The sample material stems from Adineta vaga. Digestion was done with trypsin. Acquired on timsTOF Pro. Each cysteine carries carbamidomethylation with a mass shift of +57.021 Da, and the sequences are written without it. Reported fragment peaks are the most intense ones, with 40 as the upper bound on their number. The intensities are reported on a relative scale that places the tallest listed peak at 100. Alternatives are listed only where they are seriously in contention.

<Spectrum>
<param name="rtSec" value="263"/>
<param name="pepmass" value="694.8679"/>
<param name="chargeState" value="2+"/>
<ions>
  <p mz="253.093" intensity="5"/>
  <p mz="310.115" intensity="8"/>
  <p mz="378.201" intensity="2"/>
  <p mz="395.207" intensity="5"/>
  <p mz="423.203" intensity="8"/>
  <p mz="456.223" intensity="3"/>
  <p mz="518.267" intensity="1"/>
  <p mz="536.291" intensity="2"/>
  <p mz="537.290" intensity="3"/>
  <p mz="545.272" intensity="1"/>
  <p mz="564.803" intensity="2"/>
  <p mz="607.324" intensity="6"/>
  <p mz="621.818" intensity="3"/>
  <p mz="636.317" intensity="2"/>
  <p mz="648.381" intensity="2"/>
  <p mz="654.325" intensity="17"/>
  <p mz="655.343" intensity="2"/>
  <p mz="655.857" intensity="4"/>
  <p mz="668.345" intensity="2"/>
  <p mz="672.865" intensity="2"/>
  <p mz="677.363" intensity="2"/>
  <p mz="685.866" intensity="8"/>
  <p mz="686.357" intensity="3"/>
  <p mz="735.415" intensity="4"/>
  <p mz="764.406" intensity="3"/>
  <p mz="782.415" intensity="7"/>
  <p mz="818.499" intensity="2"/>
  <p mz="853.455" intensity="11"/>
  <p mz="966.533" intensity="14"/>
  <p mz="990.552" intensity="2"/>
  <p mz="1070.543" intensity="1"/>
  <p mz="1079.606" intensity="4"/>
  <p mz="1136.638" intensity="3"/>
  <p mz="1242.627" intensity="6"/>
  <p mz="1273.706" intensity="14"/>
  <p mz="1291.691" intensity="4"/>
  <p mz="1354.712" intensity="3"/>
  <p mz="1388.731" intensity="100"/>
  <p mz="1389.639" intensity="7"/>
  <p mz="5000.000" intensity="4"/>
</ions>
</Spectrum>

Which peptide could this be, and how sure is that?
DHGLLAKPTHGDK 99%

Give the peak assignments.
456.223: y4
654.325: y6
782.415: y7
853.455: y8
966.533: y9
1079.606: y10
1136.638: y11
1273.706: y12
253.093: b2
310.115: b3
423.203: b4
536.291: b5
607.324: b6
735.415: b7
1242.627: b12
621.818: b12++
636.317: y6-H2O
764.406: y7-H2O
518.267: b5-H2O
395.207: a4
685.866: prec-H2O++
686.357: prec-NH3++
1388.731: prec